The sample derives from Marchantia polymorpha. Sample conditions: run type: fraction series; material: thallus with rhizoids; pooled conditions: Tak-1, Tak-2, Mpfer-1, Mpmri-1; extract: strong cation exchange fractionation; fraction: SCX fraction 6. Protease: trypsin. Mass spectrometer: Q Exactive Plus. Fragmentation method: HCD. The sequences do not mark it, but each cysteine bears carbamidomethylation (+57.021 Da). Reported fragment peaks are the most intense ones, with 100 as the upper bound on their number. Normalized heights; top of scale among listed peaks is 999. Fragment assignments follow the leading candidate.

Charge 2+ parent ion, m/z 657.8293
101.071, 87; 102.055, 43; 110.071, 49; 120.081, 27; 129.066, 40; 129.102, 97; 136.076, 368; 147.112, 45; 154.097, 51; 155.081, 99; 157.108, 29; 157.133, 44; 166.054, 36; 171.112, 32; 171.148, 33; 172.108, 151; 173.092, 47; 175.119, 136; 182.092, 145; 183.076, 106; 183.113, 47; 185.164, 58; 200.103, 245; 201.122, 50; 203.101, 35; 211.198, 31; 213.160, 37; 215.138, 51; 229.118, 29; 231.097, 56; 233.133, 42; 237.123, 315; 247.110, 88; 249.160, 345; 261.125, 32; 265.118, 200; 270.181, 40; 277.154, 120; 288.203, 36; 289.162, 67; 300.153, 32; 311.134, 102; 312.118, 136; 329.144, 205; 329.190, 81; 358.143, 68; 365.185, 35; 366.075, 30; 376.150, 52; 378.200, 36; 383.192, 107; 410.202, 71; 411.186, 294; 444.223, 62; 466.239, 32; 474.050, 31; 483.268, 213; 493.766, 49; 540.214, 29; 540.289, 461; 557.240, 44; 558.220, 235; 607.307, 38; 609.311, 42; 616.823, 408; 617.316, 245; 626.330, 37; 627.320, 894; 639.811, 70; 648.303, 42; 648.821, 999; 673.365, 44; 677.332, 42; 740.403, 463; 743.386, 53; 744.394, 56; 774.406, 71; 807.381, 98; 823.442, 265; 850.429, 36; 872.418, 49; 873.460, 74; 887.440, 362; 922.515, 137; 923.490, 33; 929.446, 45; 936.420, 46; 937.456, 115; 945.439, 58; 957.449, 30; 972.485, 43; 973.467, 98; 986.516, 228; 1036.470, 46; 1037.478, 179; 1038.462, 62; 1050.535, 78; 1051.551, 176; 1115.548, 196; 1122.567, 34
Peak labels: 175.119 y1 +R, 329.190 y3 +PG, 483.268 y5 +PG, 540.289 y6 +G, 627.320 y7 +S, 740.403 y8 +I, 887.440 y9 +M[Oxidation], 444.223 y9^2, 986.516 y10 +V, 1115.548 y11 +E, 200.103 b2 +QA, 329.144 b3 +E, 929.446 b9, 157.108 y1-H2O, 466.239 y5-NH3, 609.311 y7-H2O, 823.442 y9-CH4SO, 922.515 y10-CH4SO, 1051.551 y11-CH4SO, 182.092 b2-H2O, 183.076 b2-NH3, 311.134 b3-H2O, 312.118 b3-NH3, 410.202 b4-H2O, 411.186 b4-NH3, 557.240 b5-H2O, 558.220 b5-NH3, 101.071 a1, 172.108 a2, 648.821 p-H2O^2, 155.081 GP internal, 183.113 IS-H2O internal, 201.122 IS internal, 229.118 EV internal, 233.133 M[Oxidation]I-CO internal, 247.110 VM[Oxidation] internal, 261.125 M[Oxidation]I internal, 300.153 AEV internal, 102.055 imm. E
Proposed peptides:
1) QAEVM[Oxidation]ISGPGPGR [99%]
Modifications: oxidation on M5; Molecular formula: C54H91N17O19S; Calculated mass: 1313.6398 Da; Precursor mass error: +3.2 ppm; Explained intensity: 59%; Protein: Small ribosomal subunit protein uS11c (rps11, P06364); Order not shown by the fragments: Q1-A2, P11-G12